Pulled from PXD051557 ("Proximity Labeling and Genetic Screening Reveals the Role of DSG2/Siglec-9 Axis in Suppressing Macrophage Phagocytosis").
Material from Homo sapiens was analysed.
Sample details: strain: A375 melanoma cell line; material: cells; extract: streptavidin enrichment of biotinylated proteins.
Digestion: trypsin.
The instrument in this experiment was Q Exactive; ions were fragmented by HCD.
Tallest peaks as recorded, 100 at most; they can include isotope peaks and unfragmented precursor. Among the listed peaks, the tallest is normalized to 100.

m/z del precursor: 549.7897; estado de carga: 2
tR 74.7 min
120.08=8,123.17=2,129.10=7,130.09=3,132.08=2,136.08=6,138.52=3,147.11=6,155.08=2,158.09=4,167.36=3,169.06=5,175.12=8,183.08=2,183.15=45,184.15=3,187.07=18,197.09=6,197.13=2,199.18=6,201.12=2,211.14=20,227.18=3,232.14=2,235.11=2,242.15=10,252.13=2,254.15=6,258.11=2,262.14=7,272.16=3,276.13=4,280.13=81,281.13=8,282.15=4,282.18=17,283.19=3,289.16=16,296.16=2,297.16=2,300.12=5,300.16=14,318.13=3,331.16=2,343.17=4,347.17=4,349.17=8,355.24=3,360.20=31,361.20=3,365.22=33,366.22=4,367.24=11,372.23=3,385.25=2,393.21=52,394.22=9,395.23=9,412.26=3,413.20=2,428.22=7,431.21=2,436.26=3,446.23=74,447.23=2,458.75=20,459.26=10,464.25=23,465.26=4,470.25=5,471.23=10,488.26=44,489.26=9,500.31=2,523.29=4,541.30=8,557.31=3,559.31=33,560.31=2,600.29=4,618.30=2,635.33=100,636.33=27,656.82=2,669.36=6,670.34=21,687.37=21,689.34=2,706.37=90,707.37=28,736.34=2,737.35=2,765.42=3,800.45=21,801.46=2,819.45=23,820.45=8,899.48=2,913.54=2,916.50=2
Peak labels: y1+ +R at 175.12 | y2+ +G at 232.14 | y3+ +G at 289.16 | y4+ +A at 360.20 | y5+ +Q at 488.26 | y6+ +F at 635.33 | y7+ +A at 706.37 | y8+ +L at 819.45 | y9+ +P at 916.50 | y9++ at 458.75 | b2+ +(pyro)-QA at 183.08 | b3+ +P at 280.13 | b4+ +L at 393.21 | b5+ +A at 464.25 | y1-NH3+ at 158.09 | y4-NH3+ at 343.17 | y5-NH3+ at 471.23 | y6-NH3+ at 618.30 | y7-NH3+ at 689.34 | y9-NH3+ at 899.48 | a2+ at 155.08 | a3+ at 252.13 | a4+ at 365.22 | a5+ at 436.26 | int. PL-CO at 183.15 | int. PL at 211.14 | int. FQ at 276.13 | int. APL at 282.18 | int. AFQ at 347.17 | int. PLAFQ at 557.31 | imm(F) at 120.08 | int. PL-CO M+1 at 184.15 | b3+ M+1 at 281.13 | int. APL M+1 at 283.19 | y4+ M+1 at 361.20 | a4+ M+1 at 366.22 | b4+ M+1 at 394.22 | y9++ M+1 at 459.26 | b5+ M+1 at 465.26 | y5+ M+1 at 489.26 | y6+ M+1 at 636.33 | y7+ M+1 at 707.37 | y8+ M+1 at 820.45
Proposed peptide: (pyro)-QAPLAFQAGGR
Chance of being right: 0.99
Chemical formula: C49H75N15O14
Monoisotopic mass: 1097.5618 Da
Neutral mass: 1097.565 Da
Order taken from the database: Q1-A2